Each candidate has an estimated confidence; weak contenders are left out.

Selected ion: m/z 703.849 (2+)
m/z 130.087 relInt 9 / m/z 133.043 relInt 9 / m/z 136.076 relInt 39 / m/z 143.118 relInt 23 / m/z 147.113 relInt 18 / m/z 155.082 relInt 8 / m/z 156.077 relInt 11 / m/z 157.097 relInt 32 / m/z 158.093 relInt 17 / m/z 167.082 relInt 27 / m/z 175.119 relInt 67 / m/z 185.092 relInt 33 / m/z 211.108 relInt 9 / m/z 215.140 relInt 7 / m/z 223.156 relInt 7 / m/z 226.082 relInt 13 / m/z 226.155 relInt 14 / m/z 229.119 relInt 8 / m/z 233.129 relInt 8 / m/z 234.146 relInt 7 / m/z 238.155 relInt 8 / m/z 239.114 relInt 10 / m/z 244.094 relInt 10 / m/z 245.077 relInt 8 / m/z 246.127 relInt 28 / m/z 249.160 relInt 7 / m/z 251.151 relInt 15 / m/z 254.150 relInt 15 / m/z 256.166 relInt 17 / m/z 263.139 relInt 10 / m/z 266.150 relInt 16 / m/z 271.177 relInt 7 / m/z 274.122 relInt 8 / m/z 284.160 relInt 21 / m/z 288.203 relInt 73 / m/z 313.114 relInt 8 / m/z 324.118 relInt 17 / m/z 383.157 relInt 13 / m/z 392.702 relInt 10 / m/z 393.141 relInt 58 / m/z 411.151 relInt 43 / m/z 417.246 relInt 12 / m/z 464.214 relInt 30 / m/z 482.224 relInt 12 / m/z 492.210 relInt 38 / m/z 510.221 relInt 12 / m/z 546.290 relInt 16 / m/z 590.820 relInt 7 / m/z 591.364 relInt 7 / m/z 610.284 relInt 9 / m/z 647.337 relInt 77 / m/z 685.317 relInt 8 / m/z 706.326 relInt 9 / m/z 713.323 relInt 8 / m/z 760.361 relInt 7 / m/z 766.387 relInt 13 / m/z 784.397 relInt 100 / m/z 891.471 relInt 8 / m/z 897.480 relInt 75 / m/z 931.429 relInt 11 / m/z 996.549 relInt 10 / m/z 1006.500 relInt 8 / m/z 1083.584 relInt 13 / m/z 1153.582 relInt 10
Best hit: (-17.03)-QDPSVLHTEELR
Confidence: 99%
PTMs: cyclisation to pyroglutamate on the N-terminus
Theoretical neutral mass: 1405.6838 Da
Order not fixed by the main ion series: Q1-D2
Assigned peaks: 157.097 -> int. PS-CO; 158.093 -> y(1)-NH3; 167.082 -> int. PS-H2O; 175.119 -> y(1); 185.092 -> int. PS; 223.156 -> int. LH-CO; 239.114 -> int. HT; 251.151 -> int. LH; 266.150 -> int. PSV-H2O; 271.177 -> y(2)-NH3; 284.160 -> int. PSV; 288.203 -> y(2); 324.118 -> b(3); 383.157 -> a(4); 392.702 -> y(6)²⁺; 393.141 -> b(4)-H2O; 411.151 -> b(4); 417.246 -> y(3); 482.224 -> a(5); 492.210 -> b(5)-H2O; 510.221 -> b(5); 546.290 -> y(4); 590.820 -> y(10)²⁺; 647.337 -> y(5); 760.361 -> b(7); 766.387 -> y(6)-H2O; 784.397 -> y(6); 897.480 -> y(7); 996.549 -> y(8); 1083.584 -> y(9)

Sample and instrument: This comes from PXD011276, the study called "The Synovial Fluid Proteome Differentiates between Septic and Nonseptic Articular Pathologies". Origin (species): Equus caballus. Recorded for this sample: material: synovial fluid; health: healthy; collection: post mortem, abattoir; extract: ProteoMiner low-abundance protein enrichment, on-bead tryptic digest. Digested with trypsin. Spectra from Q Exactive.